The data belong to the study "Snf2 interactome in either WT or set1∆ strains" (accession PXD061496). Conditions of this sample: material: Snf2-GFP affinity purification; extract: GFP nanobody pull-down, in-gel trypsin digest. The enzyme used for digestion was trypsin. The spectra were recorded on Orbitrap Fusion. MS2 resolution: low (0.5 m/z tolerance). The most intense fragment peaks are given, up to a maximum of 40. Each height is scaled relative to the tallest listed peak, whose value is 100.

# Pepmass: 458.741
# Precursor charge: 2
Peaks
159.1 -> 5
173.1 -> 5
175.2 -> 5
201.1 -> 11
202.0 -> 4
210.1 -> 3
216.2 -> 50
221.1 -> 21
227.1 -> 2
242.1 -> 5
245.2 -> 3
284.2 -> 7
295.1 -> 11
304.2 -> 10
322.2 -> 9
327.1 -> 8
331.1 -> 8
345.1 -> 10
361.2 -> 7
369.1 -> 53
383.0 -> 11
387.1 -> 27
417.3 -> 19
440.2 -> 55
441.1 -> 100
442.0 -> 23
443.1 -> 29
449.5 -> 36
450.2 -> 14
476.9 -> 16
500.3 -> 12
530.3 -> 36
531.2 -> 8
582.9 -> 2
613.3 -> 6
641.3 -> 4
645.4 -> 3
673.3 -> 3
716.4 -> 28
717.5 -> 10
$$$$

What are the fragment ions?
175.2  y1 +R
304.2  y2 +E
417.3  y3 +L
530.3  y4 +I
716.4  y5 +E[+57.0215]
201.1  b2 +AE
387.1  b3 +E[+57.0215]
500.3  b4 +I
613.3  b5 +L
369.1  b3-H2O
173.1  a2
449.5  precursor-H2O^2+
531.2  y4 isotope
717.5  y5 isotope

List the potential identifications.
AEE[+57.0215]ILER, probability 90%